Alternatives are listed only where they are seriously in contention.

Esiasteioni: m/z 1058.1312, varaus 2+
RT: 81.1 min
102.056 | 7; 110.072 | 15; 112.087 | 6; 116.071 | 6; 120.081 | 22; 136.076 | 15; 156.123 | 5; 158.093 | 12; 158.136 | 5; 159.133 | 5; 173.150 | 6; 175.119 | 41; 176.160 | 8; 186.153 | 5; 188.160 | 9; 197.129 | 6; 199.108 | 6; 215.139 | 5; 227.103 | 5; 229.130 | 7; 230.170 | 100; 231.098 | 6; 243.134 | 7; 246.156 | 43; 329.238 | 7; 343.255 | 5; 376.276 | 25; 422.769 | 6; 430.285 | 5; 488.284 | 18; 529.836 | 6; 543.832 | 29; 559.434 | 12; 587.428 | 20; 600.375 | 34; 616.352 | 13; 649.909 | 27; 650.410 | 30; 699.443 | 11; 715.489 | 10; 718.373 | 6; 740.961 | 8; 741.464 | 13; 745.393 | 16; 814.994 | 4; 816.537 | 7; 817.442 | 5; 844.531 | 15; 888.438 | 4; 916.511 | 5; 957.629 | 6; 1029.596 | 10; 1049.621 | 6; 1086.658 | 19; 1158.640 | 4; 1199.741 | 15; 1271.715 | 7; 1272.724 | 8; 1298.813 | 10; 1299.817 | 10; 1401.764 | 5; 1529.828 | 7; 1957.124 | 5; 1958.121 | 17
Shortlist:
- [+229.1629]-K[+229.1629]QELELVVTELEAR [99%]
Modified residues: a TMT 6/10/11-plex tag on the N-terminus and a TMT 6/10/11-plex tag on K1; Chemical formula: C88[13C]8H165N21[15N]2O29; Calculated monoisotopic mass: 2114.2353 Da; Precursor error: +5.9 ppm; Cleavages seen: 11 of 13; Source protein: Myosin-14 (Myh14, Q6URW6); Location: 938-951; Species: Mus musculus; Measured neutral mass: 2114.248 Da; Stretches of unproven order: T9-E10, L11-E12
Annotated peaks:
102.056 E immonium
112.087 R-NH3 immonium
158.093 y1-NH3
175.119 y1
215.139 EL-CO internal
229.130 y2-NH3
230.170 cleaved tag
231.098 TE internal
243.134 EL internal
246.156 y2
488.284 y4
559.434 a1
587.428 b1
649.909 b7++
650.410 b7++ 13C
699.443 b8++
715.489 b2
718.373 y6
740.961 b9-H2O++
741.464 b9-H2O++ 13C
816.537 a3
817.442 y7
844.531 b3
916.511 y8
1029.596 y9
1049.621 p-NH3++
1086.658 b5
1158.640 y10
1199.741 b6
1271.715 y11
1272.724 y11 13C
1298.813 b7
1299.817 b7 13C

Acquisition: Sample source (organism): Mus musculus. The sample: material: skeletal muscle. Enzyme used for proteolysis: trypsin. Acquisition was done on Q Exactive HF.